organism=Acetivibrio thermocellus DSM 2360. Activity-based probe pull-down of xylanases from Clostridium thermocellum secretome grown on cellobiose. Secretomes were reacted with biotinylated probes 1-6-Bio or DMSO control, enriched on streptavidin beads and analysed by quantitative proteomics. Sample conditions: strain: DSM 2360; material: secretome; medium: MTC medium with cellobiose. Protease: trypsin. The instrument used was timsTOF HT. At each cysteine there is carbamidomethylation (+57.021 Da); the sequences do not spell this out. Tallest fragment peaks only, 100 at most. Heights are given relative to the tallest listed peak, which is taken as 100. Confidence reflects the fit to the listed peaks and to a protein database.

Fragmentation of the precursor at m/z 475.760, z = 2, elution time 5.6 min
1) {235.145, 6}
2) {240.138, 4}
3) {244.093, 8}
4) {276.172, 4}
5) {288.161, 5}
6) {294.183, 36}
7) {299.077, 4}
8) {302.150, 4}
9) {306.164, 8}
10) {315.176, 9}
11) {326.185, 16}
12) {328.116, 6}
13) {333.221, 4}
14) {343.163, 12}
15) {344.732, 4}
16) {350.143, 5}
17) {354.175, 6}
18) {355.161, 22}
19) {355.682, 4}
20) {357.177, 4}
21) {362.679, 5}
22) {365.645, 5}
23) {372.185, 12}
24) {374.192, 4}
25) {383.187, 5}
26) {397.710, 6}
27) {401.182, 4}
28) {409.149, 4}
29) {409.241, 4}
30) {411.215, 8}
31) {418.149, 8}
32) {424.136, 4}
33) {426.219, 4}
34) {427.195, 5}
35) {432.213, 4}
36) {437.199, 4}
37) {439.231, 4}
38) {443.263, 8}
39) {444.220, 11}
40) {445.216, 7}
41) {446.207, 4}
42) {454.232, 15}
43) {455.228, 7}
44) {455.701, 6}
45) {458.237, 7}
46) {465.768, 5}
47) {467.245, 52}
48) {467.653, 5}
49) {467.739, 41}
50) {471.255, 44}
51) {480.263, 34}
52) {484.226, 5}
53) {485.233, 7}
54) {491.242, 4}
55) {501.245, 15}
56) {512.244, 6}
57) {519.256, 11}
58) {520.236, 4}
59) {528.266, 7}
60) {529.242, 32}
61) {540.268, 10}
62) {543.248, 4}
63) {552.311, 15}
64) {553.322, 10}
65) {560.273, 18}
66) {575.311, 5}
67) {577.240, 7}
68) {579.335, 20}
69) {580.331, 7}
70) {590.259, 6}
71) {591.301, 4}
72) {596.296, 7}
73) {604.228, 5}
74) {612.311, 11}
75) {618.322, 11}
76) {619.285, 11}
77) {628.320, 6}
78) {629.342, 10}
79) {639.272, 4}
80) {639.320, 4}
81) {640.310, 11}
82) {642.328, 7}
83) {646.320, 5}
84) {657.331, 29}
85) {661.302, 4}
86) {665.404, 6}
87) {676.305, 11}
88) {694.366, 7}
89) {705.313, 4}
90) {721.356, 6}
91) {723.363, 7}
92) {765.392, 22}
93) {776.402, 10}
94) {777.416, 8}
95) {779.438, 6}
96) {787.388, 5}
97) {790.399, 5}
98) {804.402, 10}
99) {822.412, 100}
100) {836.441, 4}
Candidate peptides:
1. KDGAVWFK, 95%
Modifications: none
Elemental formula: C46H67N11O11
Calculated mass: 949.5022 Da
Matched intensity: 43%
Bonds covered: 5 of 7
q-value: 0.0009
Protein: Arginine--tRNA ligase (argS, A3DGS4)
Taxon: Acetivibrio thermocellus
Observed mass: 949.505 Da
Specificity: one end was not made by the enzyme
Residues the ladder does not order: D2-A4
Ions assigned:
- 244.093: int DGA
- 276.172: y2-H2O
- 294.183: y2
- 343.163: int DGAV
- 354.175: b4-H2O
- 355.161: b4-NH3
- 372.185: b4
- 443.263: a5
- 454.232: b5-NH3
- 467.245: precursor-NH3^2
- 471.255: b5
- 480.263: y3
- 579.335: y4
- 629.342: a6
- 639.320: b6-H2O
- 640.310: b6-NH3
- 657.331: b6
- 776.402: a7
- 787.388: b7-NH3
- 804.402: b7
- 822.412: y7